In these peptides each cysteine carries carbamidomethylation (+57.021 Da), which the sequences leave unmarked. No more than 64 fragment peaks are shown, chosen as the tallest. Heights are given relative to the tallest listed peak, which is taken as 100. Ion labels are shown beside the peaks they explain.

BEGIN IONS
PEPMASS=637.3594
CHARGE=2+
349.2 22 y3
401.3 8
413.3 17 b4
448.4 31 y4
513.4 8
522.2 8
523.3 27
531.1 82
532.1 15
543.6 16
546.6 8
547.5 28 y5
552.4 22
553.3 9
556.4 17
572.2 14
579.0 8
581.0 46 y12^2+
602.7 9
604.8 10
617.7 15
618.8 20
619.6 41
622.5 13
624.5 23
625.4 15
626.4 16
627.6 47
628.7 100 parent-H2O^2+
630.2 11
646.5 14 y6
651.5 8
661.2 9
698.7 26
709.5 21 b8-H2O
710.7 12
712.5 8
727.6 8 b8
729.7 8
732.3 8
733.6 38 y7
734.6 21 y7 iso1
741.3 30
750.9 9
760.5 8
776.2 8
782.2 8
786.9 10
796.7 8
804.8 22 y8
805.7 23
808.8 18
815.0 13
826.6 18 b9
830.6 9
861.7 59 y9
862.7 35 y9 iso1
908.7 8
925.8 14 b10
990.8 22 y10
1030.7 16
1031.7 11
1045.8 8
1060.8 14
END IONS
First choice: LGLEGASVVVSSR
Match confidence: 99%
Molecular formula: C54H96N16O19; Calculated monoisotopic mass: 1272.7038 Da; Mass error: +0.4 ppm; Share of listed intensity explained: 41%; Bonds covered: 9 of 12; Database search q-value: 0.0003; Neutral mass: 1272.704 Da

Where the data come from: The specimen is from Selaginella moellendorffii. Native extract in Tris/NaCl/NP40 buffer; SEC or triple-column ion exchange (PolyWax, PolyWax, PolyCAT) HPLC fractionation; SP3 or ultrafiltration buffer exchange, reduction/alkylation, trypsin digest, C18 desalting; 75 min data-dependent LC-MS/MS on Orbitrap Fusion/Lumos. Sample details: run type: fraction series; material: green tissue; extract: native protein extract, size exclusion chromatography; fraction: SEC fraction 30. The enzyme used for digestion was trypsin. What were the spectra measured on? Orbitrap Fusion Lumos. Low-resolution MS/MS; allow 0.5 m/z on fragment masses.